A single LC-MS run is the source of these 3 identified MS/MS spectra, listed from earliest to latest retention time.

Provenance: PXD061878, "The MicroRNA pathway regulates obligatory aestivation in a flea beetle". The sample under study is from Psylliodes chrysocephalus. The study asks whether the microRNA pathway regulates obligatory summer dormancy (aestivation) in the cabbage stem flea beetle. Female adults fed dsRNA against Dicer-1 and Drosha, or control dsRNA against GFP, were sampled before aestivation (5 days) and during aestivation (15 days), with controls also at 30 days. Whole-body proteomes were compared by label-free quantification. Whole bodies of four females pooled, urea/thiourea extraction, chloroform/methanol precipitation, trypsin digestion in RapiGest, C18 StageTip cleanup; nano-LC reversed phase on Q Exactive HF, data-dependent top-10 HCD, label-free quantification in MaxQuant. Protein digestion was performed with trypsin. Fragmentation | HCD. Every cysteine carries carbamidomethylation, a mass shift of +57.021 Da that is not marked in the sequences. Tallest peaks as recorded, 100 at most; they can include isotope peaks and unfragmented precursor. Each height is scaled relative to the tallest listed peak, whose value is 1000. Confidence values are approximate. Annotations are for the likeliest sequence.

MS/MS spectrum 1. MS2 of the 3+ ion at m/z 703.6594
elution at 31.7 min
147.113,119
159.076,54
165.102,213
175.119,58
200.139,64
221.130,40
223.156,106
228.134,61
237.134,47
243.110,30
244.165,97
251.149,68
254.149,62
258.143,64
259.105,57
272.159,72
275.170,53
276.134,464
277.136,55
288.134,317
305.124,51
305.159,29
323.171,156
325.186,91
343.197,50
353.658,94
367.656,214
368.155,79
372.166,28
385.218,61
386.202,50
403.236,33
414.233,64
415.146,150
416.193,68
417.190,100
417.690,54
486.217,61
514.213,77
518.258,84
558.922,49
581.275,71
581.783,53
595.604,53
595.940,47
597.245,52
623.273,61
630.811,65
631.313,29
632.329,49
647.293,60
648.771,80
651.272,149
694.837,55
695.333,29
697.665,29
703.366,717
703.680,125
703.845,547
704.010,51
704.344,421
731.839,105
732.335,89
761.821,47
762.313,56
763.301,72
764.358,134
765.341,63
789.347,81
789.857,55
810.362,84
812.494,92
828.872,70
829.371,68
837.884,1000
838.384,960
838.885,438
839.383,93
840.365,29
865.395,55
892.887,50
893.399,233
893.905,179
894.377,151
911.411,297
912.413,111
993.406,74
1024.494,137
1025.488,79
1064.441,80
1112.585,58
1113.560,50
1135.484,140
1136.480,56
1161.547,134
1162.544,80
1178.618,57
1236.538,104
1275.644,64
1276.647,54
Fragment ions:
m/z 147.113: y1 +K
m/z 275.170: y2 +Q
m/z 403.236: y3 +Q
m/z 518.258: y4 +D
m/z 647.293: y5 +E
m/z 810.362: y6 +Y
m/z 911.411: y7 +T
m/z 1024.494: y8 +I
m/z 1161.547: y9 +H
m/z 581.275: y9^2+
m/z 630.811: y10^2+ +V
m/z 731.839: y12^2+ +SD
m/z 789.347: y13^2+ +D
m/z 837.884: y14^2+ +P
m/z 159.076: b2 +GT
m/z 258.143: y2-17
m/z 385.218: y3-18
m/z 386.202: y3-17
m/z 893.399: y7-18
m/z 894.377: y7-17
m/z 828.872: y14-18^2+
m/z 892.887: y15-18^2+
m/z 288.134: b3-18
m/z 416.193: b4-18
m/z 223.156: int(HI-28)
m/z 237.134: int(VH)
m/z 251.149: int(HI)
m/z 276.134: int(FQ)
m/z 415.146: int(PDSD)
m/z 514.213: int(PDSDV)
m/z 651.272: int(PDSDVH)
m/z 277.136: int(FQ) 13C
m/z 631.313: y10^2+ 13C
m/z 732.335: y12^2+ 13C
m/z 829.371: y14-18^2+ 13C
m/z 838.384: y14^2+ 13C
m/z 838.885: y14^2+ 13C2
m/z 839.383: y14^2+ 13C3
m/z 912.413: y7 13C
m/z 1162.544: y9 13C
Suggested sequence: GTFQPDSDVHITYEDQQK at M+1
Probability correct: 99%
Also possible: none
Matched intensity: 52%
Bonds covered: 14 of 17
From protein: Prefoldin subunit 4 (PSYICH_LOCUS14899, A0A9P0GFW0)
Protein's organism: Psylliodes chrysocephalus
Neutral mass: 2107.956 Da (M+1 peak)

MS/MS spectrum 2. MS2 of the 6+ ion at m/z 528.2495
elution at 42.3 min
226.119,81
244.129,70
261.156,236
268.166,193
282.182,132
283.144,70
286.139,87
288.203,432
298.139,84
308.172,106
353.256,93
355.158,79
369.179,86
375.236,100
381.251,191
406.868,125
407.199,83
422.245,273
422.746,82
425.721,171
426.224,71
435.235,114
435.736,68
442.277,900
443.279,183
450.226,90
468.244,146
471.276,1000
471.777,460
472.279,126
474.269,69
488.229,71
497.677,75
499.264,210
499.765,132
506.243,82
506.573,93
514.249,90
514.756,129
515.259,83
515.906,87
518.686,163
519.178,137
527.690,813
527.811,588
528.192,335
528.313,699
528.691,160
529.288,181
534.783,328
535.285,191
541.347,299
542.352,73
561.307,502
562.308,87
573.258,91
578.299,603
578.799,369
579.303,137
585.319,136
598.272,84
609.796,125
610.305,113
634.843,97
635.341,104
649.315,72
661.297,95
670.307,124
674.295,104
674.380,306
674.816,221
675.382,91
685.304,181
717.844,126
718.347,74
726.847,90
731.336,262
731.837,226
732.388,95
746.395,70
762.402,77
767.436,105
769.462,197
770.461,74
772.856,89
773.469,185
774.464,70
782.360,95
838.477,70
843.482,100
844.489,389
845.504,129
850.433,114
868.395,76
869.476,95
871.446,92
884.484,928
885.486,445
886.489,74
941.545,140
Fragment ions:
m/z 261.156: y2 +NK
m/z 435.235: y7^2+
m/z 499.264: y9^2+ +GA
m/z 534.783: y10^2+ +A
m/z 578.299: y11^2+ +S
m/z 634.843: y12^2+ +I
m/z 308.172: b3 +GLH
m/z 649.315: b6 +GFH
m/z 762.402: b7 +I
m/z 514.756: b9^2+ +HE
m/z 731.336: b13^2+
m/z 244.129: y2-17
m/z 772.856: b14-18^2+
m/z 435.736: y7^2+ 13C
m/z 499.765: y9^2+ 13C
m/z 515.259: b9^2+ 13C
m/z 535.285: y10^2+ 13C
m/z 578.799: y11^2+ 13C
m/z 579.303: y11^2+ 13C2
m/z 635.341: y12^2+ 13C
m/z 731.837: b13^2+ 13C
Suggested sequence: GLHGFHIHEFGDNTN(deam)GCISAGAHFNPLNK at M+2
Probability correct: 90%
Also possible: none
Matched intensity: 19%
Bonds covered: 11 of 28
From protein: Superoxide dismutase [Cu-Zn] (PSYICH_LOCUS7006, A0A9P0CWJ3)
Protein's organism: Psylliodes chrysocephalus
Neutral mass: 3163.453 Da (M+2 peak)

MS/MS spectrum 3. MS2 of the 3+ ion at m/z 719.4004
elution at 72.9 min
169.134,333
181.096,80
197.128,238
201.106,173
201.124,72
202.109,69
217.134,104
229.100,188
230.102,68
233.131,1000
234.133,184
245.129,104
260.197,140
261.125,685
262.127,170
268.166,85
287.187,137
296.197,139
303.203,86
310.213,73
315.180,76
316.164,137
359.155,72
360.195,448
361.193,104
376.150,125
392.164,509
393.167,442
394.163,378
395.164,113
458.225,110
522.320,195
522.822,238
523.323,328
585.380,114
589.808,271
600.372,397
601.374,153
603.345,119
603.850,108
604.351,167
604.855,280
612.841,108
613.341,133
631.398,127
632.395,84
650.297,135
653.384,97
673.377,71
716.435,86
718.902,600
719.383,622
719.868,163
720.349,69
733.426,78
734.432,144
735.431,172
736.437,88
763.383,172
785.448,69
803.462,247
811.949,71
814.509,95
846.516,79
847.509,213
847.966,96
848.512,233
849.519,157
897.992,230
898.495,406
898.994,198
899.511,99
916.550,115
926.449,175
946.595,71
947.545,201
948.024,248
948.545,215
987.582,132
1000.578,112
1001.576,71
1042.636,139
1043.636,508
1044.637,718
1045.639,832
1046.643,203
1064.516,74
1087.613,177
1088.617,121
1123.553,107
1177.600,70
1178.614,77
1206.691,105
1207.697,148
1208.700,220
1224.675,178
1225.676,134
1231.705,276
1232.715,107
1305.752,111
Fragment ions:
m/z 303.203: y3 +GVK
m/z 600.372: y6 +PSL
m/z 814.509: y8 +TI
m/z 1000.578: y9 +W
m/z 1087.613: y10 +S
m/z 1224.675: y11 +H
m/z 612.841: y11^2+
m/z 811.949: y15^2+
m/z 897.992: y17^2+ +TA
m/z 261.125: b2 +M(ox)L
m/z 360.195: b3 +V
m/z 197.128: b2-64
m/z 296.197: b3-64
m/z 233.131: a2
m/z 359.155: int(TAAD)
m/z 234.133: a2 13C
m/z 262.127: b2 13C
m/z 601.374: y6 13C
m/z 613.341: y11^2+ 13C
m/z 898.495: y17^2+ 13C
m/z 898.994: y17^2+ 13C2
m/z 1001.576: y9 13C
m/z 1088.617: y10 13C
m/z 1225.676: y11 13C
Suggested sequence: M(ox)LVTAADVIHSWTIPSLGVK at M+2
Probability correct: 90%
Also possible: none
Matched intensity: 28%
Bonds covered: 9 of 19
From protein: Cytochrome c oxidase subunit 2 (cox2, A0A3G1GS59)
Protein's organism: Psylliodes chrysocephalus
Neutral mass: 2155.179 Da (M+2 peak)